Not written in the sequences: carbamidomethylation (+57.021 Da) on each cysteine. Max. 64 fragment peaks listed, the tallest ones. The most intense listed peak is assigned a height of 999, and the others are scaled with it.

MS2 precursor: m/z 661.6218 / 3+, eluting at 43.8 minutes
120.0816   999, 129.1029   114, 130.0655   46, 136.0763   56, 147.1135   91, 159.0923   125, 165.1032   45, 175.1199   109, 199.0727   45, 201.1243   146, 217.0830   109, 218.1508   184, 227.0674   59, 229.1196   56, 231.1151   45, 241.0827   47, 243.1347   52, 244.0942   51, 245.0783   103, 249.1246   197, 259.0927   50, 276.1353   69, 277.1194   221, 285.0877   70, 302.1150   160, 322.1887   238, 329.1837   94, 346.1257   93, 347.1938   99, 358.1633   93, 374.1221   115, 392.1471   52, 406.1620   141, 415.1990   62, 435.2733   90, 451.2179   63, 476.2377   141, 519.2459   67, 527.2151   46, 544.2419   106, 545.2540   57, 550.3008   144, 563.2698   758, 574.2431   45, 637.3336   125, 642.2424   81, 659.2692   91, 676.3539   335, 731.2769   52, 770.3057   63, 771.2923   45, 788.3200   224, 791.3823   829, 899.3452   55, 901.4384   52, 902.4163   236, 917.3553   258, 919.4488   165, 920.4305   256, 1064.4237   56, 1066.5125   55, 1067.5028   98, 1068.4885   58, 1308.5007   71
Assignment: WDLEDEEFQDISEEAK 0.99
PTMs: none; Molecular formula: C86H123N19O35; Calculated mass: 1981.8429 Da; Error: +0.3 ppm; Matched intensity: 79%; Bond coverage: 14 of 15; Organism: Homo sapiens; Observed mass: 1981.844 Da; Order not shown by the fragments: W1-D2
Assignments:
120.0816   999 "imm F", 129.1029   114 "y1-H2O", 130.0655   46 "?", 136.0763   56 "?", 147.1135   91 "y1", 159.0923   125 "imm W", 165.1032   45 "?", 175.1199   109 "?", 199.0727   45 "internal SE-H2O", 201.1243   146 "y2-NH3", 217.0830   109 "internal SE", 218.1508   184 "y2", 227.0674   59 "internal ED-H2O", 229.1196   56 "internal DL", 231.1151   45 "?", 241.0827   47 "internal EE-H2O", 243.1347   52 "internal LE", 244.0942   51 "internal QD", 245.0783   103 "internal ED", 249.1246   197 "internal EF-CO", 259.0927   50 "internal EE", 276.1353   69 "internal FQ", 277.1194   221 "internal EF", 285.0877   70 "?", 302.1150   160 "b2", 322.1887   238 "?", 329.1837   94 "y3-H2O", 346.1257   93 "internal SEE", 347.1938   99 "y3", 358.1633   93 "internal DLE", 374.1221   115 "internal EDE", 392.1471   52 "?", 406.1620   141 "internal EEF", 415.1990   62 "b3", 435.2733   90 "?", 451.2179   63 "y8-H2O++", 476.2377   141 "y4", 519.2459   67 "?", 527.2151   46 "?", 544.2419   106 "b4", 545.2540   57 "y5-H2O", 550.3008   144 "?", 563.2698   758 "y5", 574.2431   45 "?", 637.3336   125 "?", 642.2424   81 "?", 659.2692   91 "b5", 676.3539   335 "y6", 731.2769   52 "?", 770.3057   63 "b6-H2O", 771.2923   45 "?", 788.3200   224 "b6", 791.3823   829 "y7", 899.3452   55 "b7-H2O", 901.4384   52 "y8-H2O", 902.4163   236 "y8-NH3", 917.3553   258 "b7", 919.4488   165 "y8", 920.4305   256 "?", 1064.4237   56 "b8", 1066.5125   55 "y9", 1067.5028   98 "?", 1068.4885   58 "?", 1308.5007   71 "?"

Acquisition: In terms of species, the sample is from Homo sapiens. The peptides result from digestion with trypsin. Fragmentation type: HCD.